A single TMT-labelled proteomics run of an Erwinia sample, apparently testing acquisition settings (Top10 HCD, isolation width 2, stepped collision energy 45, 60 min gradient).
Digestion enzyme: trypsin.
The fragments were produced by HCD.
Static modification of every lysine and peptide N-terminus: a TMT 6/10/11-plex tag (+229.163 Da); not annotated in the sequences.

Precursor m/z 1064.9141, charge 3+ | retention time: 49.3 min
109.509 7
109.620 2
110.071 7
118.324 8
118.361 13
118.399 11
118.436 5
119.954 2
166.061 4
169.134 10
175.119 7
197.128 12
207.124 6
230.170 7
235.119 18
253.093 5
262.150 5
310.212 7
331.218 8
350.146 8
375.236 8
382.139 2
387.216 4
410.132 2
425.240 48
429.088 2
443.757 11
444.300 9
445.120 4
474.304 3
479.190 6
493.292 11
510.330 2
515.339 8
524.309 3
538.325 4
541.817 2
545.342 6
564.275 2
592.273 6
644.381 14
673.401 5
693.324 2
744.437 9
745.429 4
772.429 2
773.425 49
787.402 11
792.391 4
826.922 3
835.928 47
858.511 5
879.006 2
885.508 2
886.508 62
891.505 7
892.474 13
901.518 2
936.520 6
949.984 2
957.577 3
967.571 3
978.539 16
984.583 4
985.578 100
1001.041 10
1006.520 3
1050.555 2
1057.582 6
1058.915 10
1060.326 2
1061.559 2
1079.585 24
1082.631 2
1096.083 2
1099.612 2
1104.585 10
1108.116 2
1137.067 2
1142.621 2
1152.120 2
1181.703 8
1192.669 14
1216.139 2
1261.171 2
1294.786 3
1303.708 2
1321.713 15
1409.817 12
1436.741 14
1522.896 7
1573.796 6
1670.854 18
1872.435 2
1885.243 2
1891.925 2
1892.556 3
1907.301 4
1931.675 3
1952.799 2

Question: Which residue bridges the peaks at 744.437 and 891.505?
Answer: Gap of 147.068 observed, consistent with residue mass 147.068 for phenylalanine (F).

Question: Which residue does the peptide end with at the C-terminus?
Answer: It is arginine (R).

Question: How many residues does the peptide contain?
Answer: A total of 27 residues.

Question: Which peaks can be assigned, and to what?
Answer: 175.119 y1+ +R | 262.150 y2+ +S | 375.236 y3+ +L | 474.304 y4+ +V | 545.342 y5+ +A | 673.401 y6+ +Q | 744.437 y7+ +A | 891.505 y8+ +F | 978.539 y9+ +S | 1079.585 y10+ +T | 1192.669 y11+ +L | 1321.713 y12+ +E | 1436.741 y13+ +D | 1573.796 y14+ +H | 787.402 y14++ | 1670.854 y15+ +P | 835.928 y15++ | 892.474 y16++ +L | 949.984 y17++ +D | 1006.520 y18++ +L | 1104.585 y20++ +PV | 331.218 b1+ +T | 444.300 b2+ +I | 515.339 b3+ +A | 644.381 b4+ +E | 773.425 b5+ +E | 886.508 b6+ +I | 985.578 b7+ +V | 1082.631 b8+ +P | 1181.703 b9+ +V | 1294.786 b10+ +L | 1409.817 b11+ +D | 1522.896 b12+ +L | 879.006 b14++ +PH | 936.520 b15++ +D | 1001.041 b16++ +E | 1057.582 b17++ +L | 1108.116 b18++ +T | 1303.708 y12-H2O+ | 826.922 y15-H2O++ | 1096.083 y20-NH3++ | 967.571 b7-H2O+ | 1142.621 b19-H2O++ | 745.429 a5+ | 858.511 a6+ | 957.577 a7+ | 1058.915 precursor-H2O+++ | 169.134 int(VP-CO) | 197.128 int(VP) | 207.124 int(PH-CO) | 235.119 int(PH) | 253.093 int(HD) | 310.212 int(IVP) | 350.146 int(PHD) | 382.139 int(HDE) | 425.240 int(PVLD) | 479.190 int(PHDE) | 538.325 int(PVLDL) | 592.273 int(PHDEL) | 693.324 int(PHDELT) | 110.071 Imm-H | 230.170 intact tag

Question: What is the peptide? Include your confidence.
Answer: TIAEEIVPVLDLPHDELTSFAQAVLSR (confidence 0.90)

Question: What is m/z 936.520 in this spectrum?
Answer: mz=936.520; ion=b15++; description=the first 15 residues (TIAEEIVPVLDLPHD), charge 2+

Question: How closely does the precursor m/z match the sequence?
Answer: Taking 1064.9166 as the calculated m/z, the error equals -2.4 ppm.

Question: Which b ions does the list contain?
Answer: b1, b2, b3, b4, b5, b6, b7, b8, b9, b10, b11, b12, b14, b15, b16, b17 and b18.